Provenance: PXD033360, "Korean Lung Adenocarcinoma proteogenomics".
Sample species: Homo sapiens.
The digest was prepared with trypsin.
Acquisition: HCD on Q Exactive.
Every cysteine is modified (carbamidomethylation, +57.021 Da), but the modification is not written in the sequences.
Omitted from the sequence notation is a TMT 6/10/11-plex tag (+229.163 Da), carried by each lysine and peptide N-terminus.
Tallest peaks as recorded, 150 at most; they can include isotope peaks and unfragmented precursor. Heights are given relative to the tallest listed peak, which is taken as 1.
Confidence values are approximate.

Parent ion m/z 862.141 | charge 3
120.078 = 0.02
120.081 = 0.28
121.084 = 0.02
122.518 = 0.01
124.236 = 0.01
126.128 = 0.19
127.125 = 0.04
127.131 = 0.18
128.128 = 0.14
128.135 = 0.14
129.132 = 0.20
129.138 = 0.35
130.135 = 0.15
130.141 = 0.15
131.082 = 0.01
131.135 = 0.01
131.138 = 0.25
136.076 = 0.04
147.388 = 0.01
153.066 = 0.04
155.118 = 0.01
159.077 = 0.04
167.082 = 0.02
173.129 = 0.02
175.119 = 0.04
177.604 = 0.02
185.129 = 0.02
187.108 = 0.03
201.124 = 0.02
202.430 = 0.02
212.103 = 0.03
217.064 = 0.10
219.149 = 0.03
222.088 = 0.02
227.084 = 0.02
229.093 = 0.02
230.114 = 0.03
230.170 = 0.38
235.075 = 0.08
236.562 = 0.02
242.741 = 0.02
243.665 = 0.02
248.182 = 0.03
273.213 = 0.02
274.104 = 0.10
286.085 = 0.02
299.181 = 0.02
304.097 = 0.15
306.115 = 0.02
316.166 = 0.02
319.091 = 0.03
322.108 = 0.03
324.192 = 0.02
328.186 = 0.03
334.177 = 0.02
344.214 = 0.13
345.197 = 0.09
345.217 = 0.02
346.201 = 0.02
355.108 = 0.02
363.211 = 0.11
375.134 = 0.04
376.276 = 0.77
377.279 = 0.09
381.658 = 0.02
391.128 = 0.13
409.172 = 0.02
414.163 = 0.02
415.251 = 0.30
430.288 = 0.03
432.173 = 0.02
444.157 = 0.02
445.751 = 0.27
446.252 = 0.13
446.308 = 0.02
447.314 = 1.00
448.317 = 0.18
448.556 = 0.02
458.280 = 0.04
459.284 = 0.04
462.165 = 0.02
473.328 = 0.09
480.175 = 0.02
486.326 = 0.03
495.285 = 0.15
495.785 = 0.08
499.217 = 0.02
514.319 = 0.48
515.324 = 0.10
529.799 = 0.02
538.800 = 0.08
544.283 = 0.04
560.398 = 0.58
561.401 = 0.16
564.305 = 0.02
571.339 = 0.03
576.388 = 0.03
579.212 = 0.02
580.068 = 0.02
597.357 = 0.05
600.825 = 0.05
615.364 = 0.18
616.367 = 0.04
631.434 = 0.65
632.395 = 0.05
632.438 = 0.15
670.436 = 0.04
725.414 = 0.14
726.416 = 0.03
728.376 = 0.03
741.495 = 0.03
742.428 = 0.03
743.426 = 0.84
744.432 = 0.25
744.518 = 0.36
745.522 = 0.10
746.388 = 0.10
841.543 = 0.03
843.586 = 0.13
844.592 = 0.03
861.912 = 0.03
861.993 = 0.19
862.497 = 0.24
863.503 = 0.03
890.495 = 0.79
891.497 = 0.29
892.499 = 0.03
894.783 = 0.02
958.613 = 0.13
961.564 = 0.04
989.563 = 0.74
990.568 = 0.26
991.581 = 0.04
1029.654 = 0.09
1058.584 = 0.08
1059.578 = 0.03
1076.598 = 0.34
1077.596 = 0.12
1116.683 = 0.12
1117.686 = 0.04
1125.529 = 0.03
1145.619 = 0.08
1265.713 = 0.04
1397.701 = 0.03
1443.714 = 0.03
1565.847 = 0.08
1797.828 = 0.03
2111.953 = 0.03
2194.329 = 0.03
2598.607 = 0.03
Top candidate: NAVTQFVSSM[Oxidation]SASADVLALAK (0.99)
Molecular formula: C107[13C]8H192N26[15N]2O36S; Theoretical neutral mass: 2583.3984 Da; Cleavages seen: 18 of 20; Residues the ladder does not order: S9-S11
Peak labels:
ion	m/z
y1	376.276
y2	447.314
y3	560.398
y4	631.434
y5	744.518
y6	843.586
y7	958.613
y8	1029.654
y9	1116.683
b1	344.214
b2	415.251
b3	514.319
b4	615.364
b5	743.426
b6	890.495
b7	989.563
b8	1076.598
b11	1397.701
y2-NH3	430.288
b4-H2O	597.357
b5-H2O	725.414
b8-H2O	1058.584
b9-H2O	1145.619
a3	486.326
a6	862.497
a7	961.564
int. SA-CO	131.082
int. SA	159.077
int. VT-CO	173.129
int. LA	185.129
int. VS	187.108
int. VT	201.124
int. TQ-H2O	212.103
int. SM[Oxidation]-H2O	217.064
int. TQ	230.114
int. SM[Oxidation]	235.075
int. SAD	274.104
int. SSM[Oxidation]-H2O	304.097
int. M[Oxidation]SA	306.115
int. FVS-H2O	316.166
int. SSM[Oxidation]	322.108
int. DVL	328.186
int. FVS	334.177
imm. F	120.081
whole tag	230.170
reporter ion	126.128
reporter ion	127.125
reporter ion	127.131
reporter ion	128.128
reporter ion	128.135
reporter ion	129.132
reporter ion	129.138
reporter ion	130.135
reporter ion	130.141
reporter ion	131.135
reporter ion	131.138
imm. F isotope	121.084
b1 isotope	345.217
y1 isotope	377.279
y2 isotope	448.317
b3 isotope	515.324
y3 isotope	561.401
b4 isotope	616.367
y4 isotope	632.438
b5-H2O isotope	726.416
b5 isotope	744.432
y5 isotope	745.522
y6 isotope	844.592
a6 isotope	863.503
b6 isotope	891.497
b6 2nd isotope	892.499
b7 isotope	990.568
b8-H2O isotope	1059.578
b8 isotope	1077.596
y9 isotope	1117.686